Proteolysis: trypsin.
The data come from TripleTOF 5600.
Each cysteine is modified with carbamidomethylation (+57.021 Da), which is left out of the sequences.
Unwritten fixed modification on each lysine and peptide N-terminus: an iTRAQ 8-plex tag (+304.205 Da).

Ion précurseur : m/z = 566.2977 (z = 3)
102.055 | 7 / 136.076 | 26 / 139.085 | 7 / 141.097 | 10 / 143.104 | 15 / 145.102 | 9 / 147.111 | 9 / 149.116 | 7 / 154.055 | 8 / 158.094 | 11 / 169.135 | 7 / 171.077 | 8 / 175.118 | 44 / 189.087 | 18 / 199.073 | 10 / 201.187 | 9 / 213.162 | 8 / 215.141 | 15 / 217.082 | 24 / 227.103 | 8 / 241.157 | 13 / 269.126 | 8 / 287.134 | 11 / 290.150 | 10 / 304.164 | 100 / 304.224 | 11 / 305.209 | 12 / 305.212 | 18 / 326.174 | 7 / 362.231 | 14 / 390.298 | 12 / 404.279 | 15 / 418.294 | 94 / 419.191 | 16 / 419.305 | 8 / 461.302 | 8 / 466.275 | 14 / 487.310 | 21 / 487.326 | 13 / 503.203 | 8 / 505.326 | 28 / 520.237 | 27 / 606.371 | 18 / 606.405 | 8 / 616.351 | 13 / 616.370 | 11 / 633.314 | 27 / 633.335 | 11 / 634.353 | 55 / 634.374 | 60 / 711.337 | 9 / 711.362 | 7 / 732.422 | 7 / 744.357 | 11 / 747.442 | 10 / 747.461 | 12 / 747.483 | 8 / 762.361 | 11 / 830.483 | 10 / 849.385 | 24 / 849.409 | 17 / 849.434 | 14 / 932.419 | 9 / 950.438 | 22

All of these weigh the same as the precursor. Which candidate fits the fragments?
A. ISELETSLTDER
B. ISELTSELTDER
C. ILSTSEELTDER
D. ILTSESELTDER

Selected: B, ISELTSELTDER. Matched b and y ions stand at 10 for A, 12 for B, 7 for C and 8 for D.

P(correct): 0.99
Interpreted peaks: {"Imm-E": 102.055, "y1-17": 158.094, "int. TS-18": 171.077, "y1": 175.118, "int. TS": 189.087, "int. SE": 217.082, "y2-17": 287.134, "y2": 304.164, "tag ion": 305.212, "a1": 390.298, "b1": 418.294, "y3": 419.191, "b2-18": 487.310, "y4-17": 503.203, "b2": 505.326, "y4": 520.237, "a3": 606.371, "b3-18": 616.351, "y5": 633.314, "b3": 634.374, "y6-18": 744.357, "b4": 747.461, "y6": 762.361, "b5-18": 830.483, "y7": 849.385, "y8-18": 932.419, "y8": 950.438}